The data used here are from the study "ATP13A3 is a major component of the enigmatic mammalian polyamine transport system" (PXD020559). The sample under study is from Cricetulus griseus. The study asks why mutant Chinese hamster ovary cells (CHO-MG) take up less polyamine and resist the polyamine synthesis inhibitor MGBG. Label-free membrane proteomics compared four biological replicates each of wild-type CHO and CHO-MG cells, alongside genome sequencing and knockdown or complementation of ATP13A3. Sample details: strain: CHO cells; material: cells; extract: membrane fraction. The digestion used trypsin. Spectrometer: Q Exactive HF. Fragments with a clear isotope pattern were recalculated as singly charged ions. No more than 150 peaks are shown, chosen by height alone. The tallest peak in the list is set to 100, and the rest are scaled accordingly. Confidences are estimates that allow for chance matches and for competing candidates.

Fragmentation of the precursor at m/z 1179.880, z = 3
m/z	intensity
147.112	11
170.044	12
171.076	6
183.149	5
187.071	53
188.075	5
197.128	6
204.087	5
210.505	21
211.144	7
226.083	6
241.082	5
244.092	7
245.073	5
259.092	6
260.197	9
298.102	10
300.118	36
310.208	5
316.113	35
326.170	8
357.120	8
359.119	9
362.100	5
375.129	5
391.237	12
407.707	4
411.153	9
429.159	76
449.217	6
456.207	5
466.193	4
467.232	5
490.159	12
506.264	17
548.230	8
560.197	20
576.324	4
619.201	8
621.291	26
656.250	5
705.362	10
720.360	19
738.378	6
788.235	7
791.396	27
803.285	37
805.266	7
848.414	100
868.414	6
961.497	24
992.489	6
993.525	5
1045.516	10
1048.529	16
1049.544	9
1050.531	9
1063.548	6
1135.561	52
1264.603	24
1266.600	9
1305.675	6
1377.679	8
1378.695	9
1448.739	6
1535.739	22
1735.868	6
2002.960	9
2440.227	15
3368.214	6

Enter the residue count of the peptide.
The peptide is 33 residues long.

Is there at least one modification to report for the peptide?
None.

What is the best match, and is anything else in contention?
{"MAGGEMNEDYPVEIHESLSALESSLGAVDDMLK": 0.99}

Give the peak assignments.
[(147.112, "y1"), (187.071, "internal-GE"), (188.075, "internal-GE isotope"), (197.128, "internal-PV"), (226.083, "internal-NE-H2O"), (244.092, "internal-NE"), (260.197, "y2"), (326.170, "internal-PVE"), (357.120, "internal-EMN-H2O"), (359.119, "internal-NED"), (362.100, "internal-DDM"), (375.129, "internal-EMN"), (391.237, "y3"), (490.159, "internal-MNED"), (506.264, "y4"), (621.291, "y5"), (720.360, "y6"), (791.396, "y7"), (848.414, "y8"), (961.497, "y9"), (992.489, "y19-H2O 2+"), (1048.529, "y10"), (1135.561, "y11"), (1264.603, "y12"), (1377.679, "y13"), (1378.695, "y13 isotope"), (1448.739, "y14"), (1535.739, "y15"), (1735.868, "y17"), (2440.227, "y23")]